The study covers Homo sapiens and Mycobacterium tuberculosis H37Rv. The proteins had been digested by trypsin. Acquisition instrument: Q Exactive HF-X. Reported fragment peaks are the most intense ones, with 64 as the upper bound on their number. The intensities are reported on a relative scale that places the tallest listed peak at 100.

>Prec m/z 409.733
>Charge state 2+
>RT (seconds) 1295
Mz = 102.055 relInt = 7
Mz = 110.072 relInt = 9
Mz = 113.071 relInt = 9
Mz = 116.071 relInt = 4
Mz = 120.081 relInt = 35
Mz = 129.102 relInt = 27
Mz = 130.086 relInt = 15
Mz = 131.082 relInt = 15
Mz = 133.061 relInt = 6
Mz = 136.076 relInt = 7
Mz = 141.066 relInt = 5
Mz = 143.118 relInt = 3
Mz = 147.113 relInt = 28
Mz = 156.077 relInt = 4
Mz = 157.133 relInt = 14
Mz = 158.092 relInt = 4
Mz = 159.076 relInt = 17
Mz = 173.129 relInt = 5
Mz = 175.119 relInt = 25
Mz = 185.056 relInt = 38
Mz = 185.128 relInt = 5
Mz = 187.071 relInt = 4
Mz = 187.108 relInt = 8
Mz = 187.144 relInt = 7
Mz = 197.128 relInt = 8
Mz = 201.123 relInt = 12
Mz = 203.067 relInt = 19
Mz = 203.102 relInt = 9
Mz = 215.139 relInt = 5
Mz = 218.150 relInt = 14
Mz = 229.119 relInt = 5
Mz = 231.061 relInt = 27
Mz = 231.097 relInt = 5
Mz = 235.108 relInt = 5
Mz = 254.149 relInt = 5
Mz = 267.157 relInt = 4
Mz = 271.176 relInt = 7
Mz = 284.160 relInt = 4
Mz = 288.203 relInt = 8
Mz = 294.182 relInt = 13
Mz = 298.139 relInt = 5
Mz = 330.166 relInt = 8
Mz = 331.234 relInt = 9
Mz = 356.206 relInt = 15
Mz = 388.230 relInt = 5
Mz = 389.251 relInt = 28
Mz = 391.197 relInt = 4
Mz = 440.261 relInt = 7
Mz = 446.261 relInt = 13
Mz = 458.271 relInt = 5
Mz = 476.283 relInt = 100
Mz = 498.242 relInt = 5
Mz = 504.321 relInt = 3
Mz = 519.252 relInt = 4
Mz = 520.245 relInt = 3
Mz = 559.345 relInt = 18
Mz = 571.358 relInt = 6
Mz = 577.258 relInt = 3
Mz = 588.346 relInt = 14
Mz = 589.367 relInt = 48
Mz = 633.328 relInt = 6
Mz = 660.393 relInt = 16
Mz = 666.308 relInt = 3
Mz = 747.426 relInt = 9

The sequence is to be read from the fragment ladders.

Taking the precursor at m/z 409.733 with its charge of 2+, we get a neutral mass of 817.451 Da.

For the y series, read from the C-terminus and start from water plus a proton (19.018):
y1 147.113: +128.095 = K
y2 218.150: +71.037 = A
y3 331.234: +113.084 = L/I
y4 446.261: +115.027 = D
y5 559.345: +113.084 = L/I
y6 660.393: +101.048 = T
y7 747.426: +87.033 = S
From: last y ion; to: whole peptide (MH+); difference: 71.03 = A

ASTLDLAK is the matched peptide, and its calculated mass is 817.455 Da. These steps cannot tell L from I.

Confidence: very high
Matched peaks: 129.102 = y1-H2O, 130.086 = y1-NH3, 131.082 = a2, 141.066 = b2-H2O, 147.113 = y1, 159.076 = b2, 201.123 = y2-NH3, 218.150 = y2, 330.166 = internal TLD, 331.234 = y3, 446.261 = y4, 559.345 = y5, 660.393 = y6, 747.426 = y7